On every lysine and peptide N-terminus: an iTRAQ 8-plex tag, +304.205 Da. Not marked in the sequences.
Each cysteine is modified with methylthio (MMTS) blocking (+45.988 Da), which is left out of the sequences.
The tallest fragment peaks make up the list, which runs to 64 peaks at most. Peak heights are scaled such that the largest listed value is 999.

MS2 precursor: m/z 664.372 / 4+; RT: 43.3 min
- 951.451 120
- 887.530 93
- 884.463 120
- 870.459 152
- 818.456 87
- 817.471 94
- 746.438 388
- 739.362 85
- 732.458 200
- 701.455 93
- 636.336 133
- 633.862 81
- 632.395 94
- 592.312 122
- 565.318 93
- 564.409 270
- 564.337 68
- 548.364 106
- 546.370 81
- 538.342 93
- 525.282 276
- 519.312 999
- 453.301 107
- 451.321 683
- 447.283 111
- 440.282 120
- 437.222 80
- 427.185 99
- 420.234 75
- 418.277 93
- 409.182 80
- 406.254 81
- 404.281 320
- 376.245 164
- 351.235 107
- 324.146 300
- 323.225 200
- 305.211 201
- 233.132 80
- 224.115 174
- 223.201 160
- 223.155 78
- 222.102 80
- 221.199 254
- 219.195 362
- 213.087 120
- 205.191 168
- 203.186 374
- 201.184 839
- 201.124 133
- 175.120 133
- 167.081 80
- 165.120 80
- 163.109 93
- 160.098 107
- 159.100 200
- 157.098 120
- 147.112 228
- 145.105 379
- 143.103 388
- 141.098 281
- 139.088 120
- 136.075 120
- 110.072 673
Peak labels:
451.321,y1
564.409,y2
701.455,y3
351.235,y3^2
887.530,y4
404.281,b1
519.312,b2
632.395,b3
746.438,b4
817.471,b5
884.463,b14^2
427.185,internal PDVD
110.072,imm H
305.211,intact tag
Likeliest peptide: VDINAPDVDVRGPDWHLK - confident
PTMs: only the fixed ones; Chemical formula: C105[13C]14H188N32[15N]2O34; Calculated monoisotopic mass: 2653.4438 Da; Explained intensity: 34%; Backbone bonds with an ion: 9 of 17; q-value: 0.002; Species: Homo sapiens; Residues whose order the peaks leave open: P6-D14

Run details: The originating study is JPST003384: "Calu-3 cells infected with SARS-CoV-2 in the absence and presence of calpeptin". This one is from Homo sapiens. The sample: strain: Calu-3; material: cells. Digestion was done with trypsin. Spectra from TripleTOF 5600.